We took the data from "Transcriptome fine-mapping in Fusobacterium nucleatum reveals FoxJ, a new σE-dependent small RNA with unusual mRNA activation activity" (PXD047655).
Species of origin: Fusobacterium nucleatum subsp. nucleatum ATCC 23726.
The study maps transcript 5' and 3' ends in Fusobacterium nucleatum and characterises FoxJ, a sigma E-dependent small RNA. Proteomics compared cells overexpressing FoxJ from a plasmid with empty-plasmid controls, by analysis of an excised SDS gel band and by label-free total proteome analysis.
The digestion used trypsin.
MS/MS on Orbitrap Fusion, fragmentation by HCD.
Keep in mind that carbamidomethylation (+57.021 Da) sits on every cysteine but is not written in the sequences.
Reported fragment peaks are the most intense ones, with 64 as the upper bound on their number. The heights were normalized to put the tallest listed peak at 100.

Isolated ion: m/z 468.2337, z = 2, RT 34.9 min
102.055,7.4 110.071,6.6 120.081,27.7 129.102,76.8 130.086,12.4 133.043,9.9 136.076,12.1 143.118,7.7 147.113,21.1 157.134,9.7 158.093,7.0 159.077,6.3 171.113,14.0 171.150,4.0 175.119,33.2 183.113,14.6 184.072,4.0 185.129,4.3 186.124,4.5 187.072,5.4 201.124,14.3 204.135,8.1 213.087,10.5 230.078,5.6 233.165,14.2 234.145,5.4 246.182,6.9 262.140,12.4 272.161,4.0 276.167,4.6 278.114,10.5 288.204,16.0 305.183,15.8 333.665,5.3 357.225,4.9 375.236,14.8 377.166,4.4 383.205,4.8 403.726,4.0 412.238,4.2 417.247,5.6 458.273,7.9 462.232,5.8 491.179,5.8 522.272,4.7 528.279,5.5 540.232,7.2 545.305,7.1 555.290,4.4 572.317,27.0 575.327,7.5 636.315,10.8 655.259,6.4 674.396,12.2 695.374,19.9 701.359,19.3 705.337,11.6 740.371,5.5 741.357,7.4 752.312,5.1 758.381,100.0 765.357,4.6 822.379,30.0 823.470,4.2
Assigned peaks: y1 (175.12), y2 (288.20), y3 (375.24), y4 (522.27), y5 (636.32), y6 (765.36), y7 (822.38), b2 (171.11), y1-17 (158.09), y3-18 (357.23), y4-64 (458.27), y5-64 (572.32), y6-64 (701.36), y7-64 (758.38), a2 (143.12), a3 (272.16), E immonium (102.06)
Peptide call: IGENM[Oxidation]SLR 0.99
Modified residues: oxidation on M5
Calculated mass: 934.4542 Da
Explained intensity: 40%
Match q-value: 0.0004
From protein: Elongation factor Ts (tsf, Q8R600)
Measured neutral mass: 934.453 Da
Order not fixed by the main ion series: none